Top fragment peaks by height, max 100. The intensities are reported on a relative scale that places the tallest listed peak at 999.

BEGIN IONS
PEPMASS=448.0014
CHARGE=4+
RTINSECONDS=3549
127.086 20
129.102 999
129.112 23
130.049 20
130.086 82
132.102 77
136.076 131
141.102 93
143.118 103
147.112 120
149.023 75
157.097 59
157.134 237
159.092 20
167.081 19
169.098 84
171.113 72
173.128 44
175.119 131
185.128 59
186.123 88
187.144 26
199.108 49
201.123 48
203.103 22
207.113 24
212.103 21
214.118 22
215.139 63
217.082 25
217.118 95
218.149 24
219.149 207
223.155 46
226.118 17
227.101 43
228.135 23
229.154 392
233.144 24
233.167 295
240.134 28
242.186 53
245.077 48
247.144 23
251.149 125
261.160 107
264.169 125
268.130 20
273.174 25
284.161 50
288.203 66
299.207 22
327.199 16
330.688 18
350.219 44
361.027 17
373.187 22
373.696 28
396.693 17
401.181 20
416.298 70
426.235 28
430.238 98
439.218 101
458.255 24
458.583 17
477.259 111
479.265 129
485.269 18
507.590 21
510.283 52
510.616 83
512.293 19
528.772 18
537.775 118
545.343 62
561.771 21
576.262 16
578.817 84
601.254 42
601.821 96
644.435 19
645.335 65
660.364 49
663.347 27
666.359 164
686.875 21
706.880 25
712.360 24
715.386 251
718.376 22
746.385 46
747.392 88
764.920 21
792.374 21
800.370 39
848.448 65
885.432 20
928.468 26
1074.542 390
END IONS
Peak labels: {"Imm-R": 129.112, "y_1": 175.119, "internal VGG": 214.118, "internal GGL": 228.135, "a_2": 233.167, "b_2": 261.160, "y_4-18^2": 264.169, "y_4^2": 273.174, "y_2": 288.203, "internal GLK": 299.207, "y_5^2": 330.688, "y_3": 416.298, "y_12^3": 458.255, "y_13^3": 477.259, "y_14^3": 510.283, "y_14^3+i": 510.616, "y_9-18^2": 528.772, "y_9^2": 537.775, "y_4": 545.343, "y_10^2": 601.821, "y_5": 660.364, "y_12^2": 686.875, "y_13^2": 715.386, "y_14^2": 764.920, "y_7": 848.448, "y_9": 1074.542}
Peptide candidates:
1. IFVGGLKPETSDEKIR: very high, 99%
Explained intensity: 30%; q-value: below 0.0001; Protein: RRM domain-containing protein (NEMVEDRAFT_v1g233029, A7SCX6); Position in protein: 119-134; Order not fixed by the main ion series: I1-F2, G5-L6, P8-E9, T10-S11

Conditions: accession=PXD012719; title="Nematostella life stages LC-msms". Organism: Nematostella vectensis. The protein sample was treated with trypsin for digestion. Setup: Q Exactive, HCD.